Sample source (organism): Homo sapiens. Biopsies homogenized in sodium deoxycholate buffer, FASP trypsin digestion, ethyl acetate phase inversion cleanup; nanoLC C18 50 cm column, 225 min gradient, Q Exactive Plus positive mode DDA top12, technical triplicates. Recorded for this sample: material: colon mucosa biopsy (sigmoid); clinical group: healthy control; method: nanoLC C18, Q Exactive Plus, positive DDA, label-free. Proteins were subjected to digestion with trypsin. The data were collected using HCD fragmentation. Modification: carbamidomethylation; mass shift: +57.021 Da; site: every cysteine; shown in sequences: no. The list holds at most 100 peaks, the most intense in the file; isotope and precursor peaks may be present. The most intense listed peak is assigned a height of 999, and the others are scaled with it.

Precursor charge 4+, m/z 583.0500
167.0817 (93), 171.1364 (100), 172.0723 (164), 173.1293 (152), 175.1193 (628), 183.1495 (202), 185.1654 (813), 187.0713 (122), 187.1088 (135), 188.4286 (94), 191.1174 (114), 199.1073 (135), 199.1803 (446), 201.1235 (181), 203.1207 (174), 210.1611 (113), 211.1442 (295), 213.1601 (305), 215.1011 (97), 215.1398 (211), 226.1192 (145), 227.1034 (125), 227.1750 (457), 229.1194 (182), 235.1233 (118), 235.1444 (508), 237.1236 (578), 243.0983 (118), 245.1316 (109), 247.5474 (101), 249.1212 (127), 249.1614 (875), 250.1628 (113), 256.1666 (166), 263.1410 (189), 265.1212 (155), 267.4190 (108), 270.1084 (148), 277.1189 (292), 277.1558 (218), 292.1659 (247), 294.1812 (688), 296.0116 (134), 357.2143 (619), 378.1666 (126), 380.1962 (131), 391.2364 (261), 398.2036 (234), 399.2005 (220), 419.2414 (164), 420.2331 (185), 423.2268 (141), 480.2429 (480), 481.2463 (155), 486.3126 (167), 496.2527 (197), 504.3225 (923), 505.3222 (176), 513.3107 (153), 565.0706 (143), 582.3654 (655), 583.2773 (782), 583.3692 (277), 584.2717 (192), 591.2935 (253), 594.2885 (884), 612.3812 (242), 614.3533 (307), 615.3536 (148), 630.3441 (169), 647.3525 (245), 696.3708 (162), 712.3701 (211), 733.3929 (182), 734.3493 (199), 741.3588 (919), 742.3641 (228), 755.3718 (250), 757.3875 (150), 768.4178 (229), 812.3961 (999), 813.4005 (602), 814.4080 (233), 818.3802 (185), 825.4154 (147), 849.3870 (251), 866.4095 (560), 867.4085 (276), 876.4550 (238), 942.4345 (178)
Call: LYKVPDGKPENQFAFNGEFK isolated at M+1 (0.90)
PTMs: none
Calculated monoisotopic mass: 2327.1586 Da
Explained intensity: 34%
Backbone bonds with an ion: 8 of 19
Protein match: Inorganic pyrophosphatase 2, mitochondrial (PPA2, Q9H2U2)
Residues: 240-259
Species: Homo sapiens
Measured neutral mass: 2328.171 Da (M+1 peak)
Order taken from the database: L1-Y2, K3-V4, P5-F13, F19-K20
Identified fragments:
- a2, 249.1614
- a2 13C, 250.1628
- internal PDG, 270.1084
- b2, 277.1558
- y2, 294.1812
- internal YKV, 391.2364
- internal PDGK, 398.2036
- y3, 423.2268
- y4, 480.2429
- y4 13C, 481.2463
- b4-H2O, 486.3126
- b4, 504.3225
- b4 13C, 505.3222
- y5, 594.2885
- y6, 741.3588
- y6 13C, 742.3641
- y7, 812.3961
- y7 13C, 813.4005
- y7 13C2, 814.4080
- y8-NH3, 942.4345